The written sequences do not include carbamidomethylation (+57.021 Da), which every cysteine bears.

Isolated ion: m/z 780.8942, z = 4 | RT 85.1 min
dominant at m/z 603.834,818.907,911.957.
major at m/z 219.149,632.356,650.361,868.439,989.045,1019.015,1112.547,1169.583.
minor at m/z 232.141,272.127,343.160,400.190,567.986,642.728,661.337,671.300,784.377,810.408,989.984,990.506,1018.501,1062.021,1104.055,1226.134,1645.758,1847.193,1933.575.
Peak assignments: 232.141 [y(2)], 603.834 [y(11)^2], 818.907 [y(15)^2], 868.439 [y(16)^2], 911.957 [y(17)^2], 989.984 [y(19)^2], 1018.501 [y(20)^2], 1062.021 [y(21)^2], 1112.547 [y(22)^2], 272.127 [b(3)], 671.300 [b(7)], 784.377 [b(8)], 810.408 [y(15)-17^2], 1104.055 [y(22)-17^2], 343.160 [internal NDL]
Matches:
1. AAEGNDLIITSGGVSVGEEDHIRPAVTAEGR (strong, 90%)
Error: -0.2 ppm
Intensity explained: 62%
Cleavages seen: 12 of 30
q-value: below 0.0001
Species: Cupriavidus metallidurans

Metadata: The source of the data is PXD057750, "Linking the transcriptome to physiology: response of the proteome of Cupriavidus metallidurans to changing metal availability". The sample was obtained from Cupriavidus metallidurans CH34. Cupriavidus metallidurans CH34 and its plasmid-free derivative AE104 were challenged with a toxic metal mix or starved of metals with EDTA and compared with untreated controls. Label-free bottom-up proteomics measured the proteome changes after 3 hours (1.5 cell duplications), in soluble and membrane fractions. Sample conditions: medium: Tris-buffered mineral salt medium with sodium gluconate. Protein cleavage by trypsin. Instrument: Orbitrap Exploris 480, HCD.